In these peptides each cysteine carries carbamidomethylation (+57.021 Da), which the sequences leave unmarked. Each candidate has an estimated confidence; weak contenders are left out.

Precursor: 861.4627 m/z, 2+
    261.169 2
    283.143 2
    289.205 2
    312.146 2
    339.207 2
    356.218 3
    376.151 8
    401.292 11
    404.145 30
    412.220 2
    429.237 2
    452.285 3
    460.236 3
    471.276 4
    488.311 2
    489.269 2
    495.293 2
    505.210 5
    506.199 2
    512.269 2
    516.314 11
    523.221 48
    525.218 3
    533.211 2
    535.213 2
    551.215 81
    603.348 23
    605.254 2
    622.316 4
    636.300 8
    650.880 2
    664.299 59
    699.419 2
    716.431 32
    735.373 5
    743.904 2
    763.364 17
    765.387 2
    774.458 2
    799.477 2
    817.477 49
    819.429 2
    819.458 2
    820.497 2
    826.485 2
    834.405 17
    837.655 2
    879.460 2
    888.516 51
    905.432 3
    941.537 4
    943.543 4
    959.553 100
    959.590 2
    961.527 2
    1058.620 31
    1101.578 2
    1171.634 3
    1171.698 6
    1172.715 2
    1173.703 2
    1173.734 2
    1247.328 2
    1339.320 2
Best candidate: (-17.03)-QEYFLVAATLSDIIR (very strong)
Mods: cyclisation to pyroglutamate on the N-terminus
Molecular formula: C80H124N18O24
Backbone bonds with an ion: 10 of 14
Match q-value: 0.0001
Measured neutral mass: 1720.911 Da
Stretches of unproven order: Q1-Y3, I13-R15
Explained peaks:
    261.169 2 ?
    283.143 2 ?
    289.205 2 ?
    312.146 2 ?
    339.207 2 ?
    356.218 3 ?
    376.151 8 a3
    401.292 11 y3
    404.145 30 b3
    412.220 2 ?
    429.237 2 internal LSDI
    452.285 3 ?
    460.236 3 ?
    471.276 4 y9-H2O²⁺
    488.311 2 ?
    489.269 2 ?
    495.293 2 ?
    505.210 5 ?
    506.199 2 ?
    512.269 2 ?
    516.314 11 y4
    523.221 48 a4
    525.218 3 ?
    533.211 2 ?
    535.213 2 ?
    551.215 81 b4
    603.348 23 y5
    605.254 2 ?
    622.316 4 ?
    636.300 8 a5
    650.880 2 y12-H2O²⁺
    664.299 59 b5
    699.419 2 ?
    716.431 32 y6
    735.373 5 a6
    743.904 2 ?
    763.364 17 b6
    765.387 2 ?
    774.458 2 ?
    799.477 2 ?
    817.477 49 y7
    819.429 2 ?
    819.458 2 ?
    820.497 2 ?
    826.485 2 ?
    834.405 17 b7
    837.655 2 ?
    879.460 2 ?
    888.516 51 y8
    905.432 3 b8
    941.537 4 y9-H2O
    943.543 4 ?
    959.553 100 y9
    959.590 2 ?
    961.527 2 ?
    1058.620 31 y10
    1101.578 2 ?
    1171.634 3 ?
    1171.698 6 y11
    1172.715 2 ?
    1173.703 2 ?
    1173.734 2 ?
    1247.328 2 ?
    1339.320 2 ?

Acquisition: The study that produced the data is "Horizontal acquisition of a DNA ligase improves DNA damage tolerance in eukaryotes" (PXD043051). The specimen is from Adineta vaga. Sample conditions: material: whole animal soluble protein extract. The digesting enzyme was trypsin. The instrument used was timsTOF Pro.